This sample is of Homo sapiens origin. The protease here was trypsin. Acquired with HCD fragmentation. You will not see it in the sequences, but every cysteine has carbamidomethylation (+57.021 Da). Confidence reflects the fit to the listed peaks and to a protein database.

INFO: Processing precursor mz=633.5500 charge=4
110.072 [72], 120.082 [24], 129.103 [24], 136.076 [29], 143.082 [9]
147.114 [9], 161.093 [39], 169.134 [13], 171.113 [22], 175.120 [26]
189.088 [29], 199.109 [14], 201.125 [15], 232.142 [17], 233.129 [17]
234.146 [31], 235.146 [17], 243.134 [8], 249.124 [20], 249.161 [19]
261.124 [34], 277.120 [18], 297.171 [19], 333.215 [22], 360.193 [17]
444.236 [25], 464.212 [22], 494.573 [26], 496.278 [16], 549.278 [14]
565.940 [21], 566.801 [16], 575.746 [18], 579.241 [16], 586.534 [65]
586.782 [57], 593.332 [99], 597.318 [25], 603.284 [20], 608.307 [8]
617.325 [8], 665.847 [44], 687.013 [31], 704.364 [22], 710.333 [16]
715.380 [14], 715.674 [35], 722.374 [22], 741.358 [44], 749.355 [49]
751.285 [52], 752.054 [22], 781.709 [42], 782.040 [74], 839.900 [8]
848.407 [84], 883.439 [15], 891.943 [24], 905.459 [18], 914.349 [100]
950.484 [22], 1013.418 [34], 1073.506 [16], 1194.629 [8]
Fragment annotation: 110.07 -> immonium H; 136.08 -> immonium Y; 161.09 -> a(2); 175.12 -> y(1); 189.09 -> b(2); 464.21 -> y(4); 575.75 -> y(10)^2; 579.24 -> y(5); 586.53 -> y(23)^4; 586.78 -> y(23)^4+i; 715.67 -> y(21)^3; 749.36 -> y(22)^3; 751.29 -> y(7); 781.71 -> y(23)^3; 782.04 -> y(23)^3+i; 914.35 -> y(8); 1013.42 -> y(9)
Proposed peptide: TSPTSGEGARPGGIIHVYGDDSSDR - 0.90
PTMs: none
Molecular formula: C104H163N33O41
Backbone bonds with an ion: 10 of 24
Protein match: C-Jun-amino-terminal kinase-interacting protein 3 (MAPK8IP3, Q9UPT6)
Protein positions: 1190-1214
Protein's organism: Homo sapiens
Residues whose order the peaks leave open: T1-S2, S5-I15, G19-D20, S22-D24